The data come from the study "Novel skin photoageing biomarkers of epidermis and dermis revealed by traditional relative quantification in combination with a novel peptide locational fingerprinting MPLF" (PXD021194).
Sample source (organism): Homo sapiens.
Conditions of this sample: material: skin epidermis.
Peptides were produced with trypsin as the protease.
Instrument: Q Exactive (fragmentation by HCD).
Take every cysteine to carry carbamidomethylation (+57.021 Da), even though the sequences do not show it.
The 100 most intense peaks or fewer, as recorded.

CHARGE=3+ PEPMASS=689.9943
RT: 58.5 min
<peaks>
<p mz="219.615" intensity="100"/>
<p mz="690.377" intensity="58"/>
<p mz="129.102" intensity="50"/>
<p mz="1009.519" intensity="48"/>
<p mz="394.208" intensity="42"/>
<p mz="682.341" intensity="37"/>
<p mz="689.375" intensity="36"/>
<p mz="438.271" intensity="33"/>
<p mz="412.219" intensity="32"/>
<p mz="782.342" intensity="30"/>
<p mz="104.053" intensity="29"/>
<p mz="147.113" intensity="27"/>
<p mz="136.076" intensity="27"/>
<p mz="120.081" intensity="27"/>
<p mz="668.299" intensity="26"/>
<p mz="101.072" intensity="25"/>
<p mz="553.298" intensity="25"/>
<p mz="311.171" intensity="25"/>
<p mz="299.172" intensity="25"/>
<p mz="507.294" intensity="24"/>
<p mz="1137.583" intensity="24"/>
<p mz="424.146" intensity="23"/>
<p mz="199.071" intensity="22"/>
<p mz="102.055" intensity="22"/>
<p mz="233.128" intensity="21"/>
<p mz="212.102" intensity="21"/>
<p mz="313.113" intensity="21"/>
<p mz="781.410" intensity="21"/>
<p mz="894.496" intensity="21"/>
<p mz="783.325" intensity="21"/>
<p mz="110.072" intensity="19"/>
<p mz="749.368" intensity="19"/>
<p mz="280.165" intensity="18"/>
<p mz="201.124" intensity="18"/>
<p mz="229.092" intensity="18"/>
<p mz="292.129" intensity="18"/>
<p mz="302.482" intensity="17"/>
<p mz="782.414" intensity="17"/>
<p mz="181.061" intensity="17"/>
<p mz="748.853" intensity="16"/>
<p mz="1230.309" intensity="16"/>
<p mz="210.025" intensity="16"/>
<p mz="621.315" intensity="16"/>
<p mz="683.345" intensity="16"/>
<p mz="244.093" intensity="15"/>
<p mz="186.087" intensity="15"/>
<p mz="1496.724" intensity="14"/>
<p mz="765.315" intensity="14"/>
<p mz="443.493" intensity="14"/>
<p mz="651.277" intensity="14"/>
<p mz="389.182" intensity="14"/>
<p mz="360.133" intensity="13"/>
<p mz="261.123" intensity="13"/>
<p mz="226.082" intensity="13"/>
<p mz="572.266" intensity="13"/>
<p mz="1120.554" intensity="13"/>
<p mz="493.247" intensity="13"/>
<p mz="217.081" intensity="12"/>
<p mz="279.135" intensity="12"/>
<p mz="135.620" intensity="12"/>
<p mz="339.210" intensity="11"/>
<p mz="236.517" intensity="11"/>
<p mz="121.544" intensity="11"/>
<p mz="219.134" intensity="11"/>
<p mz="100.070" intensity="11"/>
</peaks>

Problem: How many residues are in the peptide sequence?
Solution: 17 residues in total.

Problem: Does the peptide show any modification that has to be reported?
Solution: No modifications to list.

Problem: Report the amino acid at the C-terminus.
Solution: Lysine [K].

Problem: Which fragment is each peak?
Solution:
147.113 y1
438.271 y3
553.298 y4
682.341 y5
781.410 y6
894.496 y7
1009.519 y8
1137.583 y9
748.853 y12^2
572.266 b5
129.102 y1-18
1120.554 y9-17
226.082 b2-17
313.113 b3-17
668.299 b6-18
782.342 b7-18
783.325 b7-17
101.072 a1
360.133 internal NNM
102.055 E immonium
104.053 M immonium
136.076 Y immonium
683.345 y5 13C
782.414 y6 13C

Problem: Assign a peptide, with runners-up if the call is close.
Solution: QNSELNNMQDLVEDYKK [0.99]

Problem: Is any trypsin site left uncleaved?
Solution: Cleavage was missed after K16, for a total of 1.

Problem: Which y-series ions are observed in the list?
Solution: y1, y3, y4, y5, y6, y7, y8, y9 and y12.